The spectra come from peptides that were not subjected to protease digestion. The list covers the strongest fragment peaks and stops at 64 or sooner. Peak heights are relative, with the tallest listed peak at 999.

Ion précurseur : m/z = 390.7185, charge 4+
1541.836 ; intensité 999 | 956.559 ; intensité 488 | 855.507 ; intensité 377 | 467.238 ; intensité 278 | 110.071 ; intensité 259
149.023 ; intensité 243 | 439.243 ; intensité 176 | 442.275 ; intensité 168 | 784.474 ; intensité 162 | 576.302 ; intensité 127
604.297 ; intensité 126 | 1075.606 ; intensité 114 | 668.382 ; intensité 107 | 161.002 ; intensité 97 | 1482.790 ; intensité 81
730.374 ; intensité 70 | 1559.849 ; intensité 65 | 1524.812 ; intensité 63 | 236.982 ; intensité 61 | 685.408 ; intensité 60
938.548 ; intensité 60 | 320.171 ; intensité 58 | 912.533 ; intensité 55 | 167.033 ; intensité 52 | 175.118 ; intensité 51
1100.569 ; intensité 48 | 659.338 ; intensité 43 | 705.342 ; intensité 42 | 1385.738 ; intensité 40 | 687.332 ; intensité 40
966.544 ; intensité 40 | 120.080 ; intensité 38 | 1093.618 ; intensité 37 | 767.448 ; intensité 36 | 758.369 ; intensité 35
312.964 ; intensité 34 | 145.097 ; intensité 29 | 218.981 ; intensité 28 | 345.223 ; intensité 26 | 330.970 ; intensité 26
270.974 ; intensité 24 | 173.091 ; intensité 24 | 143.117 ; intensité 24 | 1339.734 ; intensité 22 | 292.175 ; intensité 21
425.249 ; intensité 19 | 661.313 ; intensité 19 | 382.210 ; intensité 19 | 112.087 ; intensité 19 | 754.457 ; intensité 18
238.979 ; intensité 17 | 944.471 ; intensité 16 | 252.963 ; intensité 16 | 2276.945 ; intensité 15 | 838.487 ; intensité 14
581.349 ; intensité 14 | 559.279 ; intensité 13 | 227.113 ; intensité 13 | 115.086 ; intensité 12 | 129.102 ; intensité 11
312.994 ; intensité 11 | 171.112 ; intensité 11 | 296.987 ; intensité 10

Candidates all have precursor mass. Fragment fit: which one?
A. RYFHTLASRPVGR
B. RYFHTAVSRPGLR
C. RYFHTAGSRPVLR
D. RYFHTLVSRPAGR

RYFHTAVSRPGLR, option B. Matches (b and y ions) = 9 for A, 13 for B, 10 for C and 9 for D.

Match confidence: 0.99
Fragment annotation:
* 175.118 = y1
* 345.223 = y3
* 442.275 = y4
* 685.408 = y6
* 784.474 = y7
* 855.507 = y8
* 956.559 = y9
* 1093.618 = y10
* 320.171 = b2
* 467.238 = b3
* 604.297 = b4
* 705.342 = b5
* 1385.738 = b12
* 425.249 = y4-NH3
* 581.349 = y5-NH3
* 668.382 = y6-NH3
* 767.448 = y7-NH3
* 838.487 = y8-NH3
* 938.548 = y9-H2O
* 1075.606 = y10-H2O
* 687.332 = b5-H2O
* 758.369 = b6-H2O
* 944.471 = b8-H2O
* 1100.569 = b9-H2O
* 292.175 = a2
* 439.243 = a3
* 576.302 = a4
* 1559.849 = p
* 143.117 = internal AV-CO
* 145.097 = internal TA-CO
* 171.112 = internal AV
* 173.091 = internal TA
* 110.071 = Imm-H
* 112.087 = Imm-R-NH3
* 120.080 = Imm-F